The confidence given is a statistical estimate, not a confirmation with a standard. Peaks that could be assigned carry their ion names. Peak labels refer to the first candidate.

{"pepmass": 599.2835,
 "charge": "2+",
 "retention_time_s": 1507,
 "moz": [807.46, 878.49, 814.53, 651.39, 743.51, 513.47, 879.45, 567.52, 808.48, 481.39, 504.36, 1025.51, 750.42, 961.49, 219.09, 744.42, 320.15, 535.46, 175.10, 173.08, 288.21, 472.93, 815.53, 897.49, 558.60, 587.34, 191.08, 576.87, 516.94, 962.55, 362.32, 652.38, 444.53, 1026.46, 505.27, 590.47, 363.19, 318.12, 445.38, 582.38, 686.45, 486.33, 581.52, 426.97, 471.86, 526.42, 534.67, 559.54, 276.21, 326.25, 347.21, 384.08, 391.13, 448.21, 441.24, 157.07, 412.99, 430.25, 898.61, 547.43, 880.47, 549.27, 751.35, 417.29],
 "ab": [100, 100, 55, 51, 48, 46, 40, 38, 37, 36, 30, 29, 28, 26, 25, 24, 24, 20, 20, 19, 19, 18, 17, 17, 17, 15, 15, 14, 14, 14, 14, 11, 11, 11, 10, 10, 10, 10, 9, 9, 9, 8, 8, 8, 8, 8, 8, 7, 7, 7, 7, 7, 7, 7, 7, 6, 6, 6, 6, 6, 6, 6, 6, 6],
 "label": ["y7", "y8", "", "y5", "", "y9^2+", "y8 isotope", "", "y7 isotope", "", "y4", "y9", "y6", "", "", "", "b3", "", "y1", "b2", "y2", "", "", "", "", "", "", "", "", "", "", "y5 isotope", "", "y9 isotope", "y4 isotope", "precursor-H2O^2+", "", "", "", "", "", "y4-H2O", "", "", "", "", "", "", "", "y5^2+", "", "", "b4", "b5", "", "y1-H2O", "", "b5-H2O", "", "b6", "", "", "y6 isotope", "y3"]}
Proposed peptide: TAM(+15.99)AGVM(+15.99)SEIR (confidence 0.99)
Mods: oxidation on M3 and oxidation on M7
Calculated mass: 1196.5529 Da
Intensity explained: 53%
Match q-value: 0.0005
Order not shown by the fragments: T1-A2

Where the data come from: Sample conditions: organism: enrichment culture (Acetobacterium wieringae and Comamonas sp.); material: cells; medium: H2/bicarbonate minimal medium; treatment: no isoprene; time: 10 days. Protein cleavage by trypsin. Acquired on Orbitrap Fusion Lumos with HCD. Fragment tolerance: 0.5 m/z.